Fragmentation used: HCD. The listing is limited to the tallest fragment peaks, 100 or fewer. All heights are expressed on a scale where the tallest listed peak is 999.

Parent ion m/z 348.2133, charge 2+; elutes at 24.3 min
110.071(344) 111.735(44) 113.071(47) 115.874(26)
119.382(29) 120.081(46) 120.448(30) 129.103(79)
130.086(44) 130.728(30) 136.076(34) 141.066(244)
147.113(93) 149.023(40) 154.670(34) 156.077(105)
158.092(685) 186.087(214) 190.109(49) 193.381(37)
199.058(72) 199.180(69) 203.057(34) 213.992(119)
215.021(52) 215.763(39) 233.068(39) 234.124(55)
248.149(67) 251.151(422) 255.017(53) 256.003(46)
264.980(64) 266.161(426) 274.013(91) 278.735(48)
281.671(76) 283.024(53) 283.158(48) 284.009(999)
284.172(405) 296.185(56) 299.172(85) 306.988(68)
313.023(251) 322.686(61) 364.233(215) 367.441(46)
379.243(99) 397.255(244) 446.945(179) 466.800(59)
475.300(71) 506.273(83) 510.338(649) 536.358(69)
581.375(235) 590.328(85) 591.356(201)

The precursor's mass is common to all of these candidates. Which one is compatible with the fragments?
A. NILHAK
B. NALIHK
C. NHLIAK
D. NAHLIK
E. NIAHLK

B = NALIHK.

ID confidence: very likely
Ions assigned:
  147.113 y(1) +K
  284.172 y(2) +H
  397.255 y(3) +I
  510.338 y(4) +L
  581.375 y(5) +A
  186.087 b(2) +NA
  299.172 b(3) +L
  129.103 y(1)-H2O
  130.086 y(1)-NH3
  266.161 y(2)-H2O
  379.243 y(3)-H2O
  158.092 a(2)
  364.233 internal-LIH
  110.071 immonium H